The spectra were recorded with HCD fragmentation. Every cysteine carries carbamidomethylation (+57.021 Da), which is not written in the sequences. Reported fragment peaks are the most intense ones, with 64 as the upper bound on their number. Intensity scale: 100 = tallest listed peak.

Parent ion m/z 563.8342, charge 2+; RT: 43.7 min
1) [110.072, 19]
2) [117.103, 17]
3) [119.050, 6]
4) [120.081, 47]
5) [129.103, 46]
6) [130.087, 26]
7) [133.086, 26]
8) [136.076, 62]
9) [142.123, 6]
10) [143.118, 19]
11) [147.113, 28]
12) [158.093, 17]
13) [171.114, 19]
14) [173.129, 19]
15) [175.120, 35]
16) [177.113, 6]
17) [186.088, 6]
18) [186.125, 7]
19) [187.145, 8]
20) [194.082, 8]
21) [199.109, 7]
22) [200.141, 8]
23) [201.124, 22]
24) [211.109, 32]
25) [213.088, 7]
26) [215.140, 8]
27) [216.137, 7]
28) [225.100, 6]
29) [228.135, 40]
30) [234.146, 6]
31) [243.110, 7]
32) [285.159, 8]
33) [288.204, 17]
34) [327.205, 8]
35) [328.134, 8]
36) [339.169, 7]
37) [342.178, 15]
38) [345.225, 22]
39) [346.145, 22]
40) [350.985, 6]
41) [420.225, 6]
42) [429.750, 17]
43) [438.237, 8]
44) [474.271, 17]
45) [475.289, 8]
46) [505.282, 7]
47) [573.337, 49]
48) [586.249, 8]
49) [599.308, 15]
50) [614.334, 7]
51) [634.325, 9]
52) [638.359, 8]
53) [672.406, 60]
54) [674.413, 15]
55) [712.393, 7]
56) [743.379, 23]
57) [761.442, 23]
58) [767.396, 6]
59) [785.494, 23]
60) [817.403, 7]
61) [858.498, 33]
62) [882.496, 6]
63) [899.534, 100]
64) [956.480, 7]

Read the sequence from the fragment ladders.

The precursor is at m/z 563.8342, its charge is 2+, and its neutral mass is 1125.654 Da.

y ions, from the C-terminus, starting at water plus a proton (19.018):
y1 175.120: +156.102 = R
y2 288.204: +113.084 = L/I
y3 345.225: +57.021 = G
y4 474.271: +129.046 = E
y5 573.337: +99.066 = V
y6 672.406: +99.069 = V
y7 785.494: +113.088 = L/I
y8 899.534: +114.040 = N
From: last y ion; to: whole peptide (MH+); difference: 227.13 = maybe A + R, or L/I + N, or Q + V; order not shown

With a proton (1.007) as the starting point, the b ladder from the N-terminus reads:
b2 228.135: +227.128 = maybe A + R, or L/I + N, or Q + V; order not shown
b3 342.178: +114.043 = N

These singly charged ions give only part of the sequence: <gap 227.128>NLVVEGLR. L = Leu or Ile.

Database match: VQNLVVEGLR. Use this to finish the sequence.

The gap of 227.128 is VQ, calculated 227.127.
The whole peptide comes to 1125.651 Da, against 1125.654 measured.

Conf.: high, 99%
Ions assigned:
175.12,y1
288.20,y2
345.23,y3
474.27,y4
573.34,y5
672.41,y6
785.49,y7
899.53,y8
228.14,b2
342.18,b3
158.09,y1-NH3
211.11,b2-NH3
438.24,b4-NH3
200.14,a2
327.21,internal NLV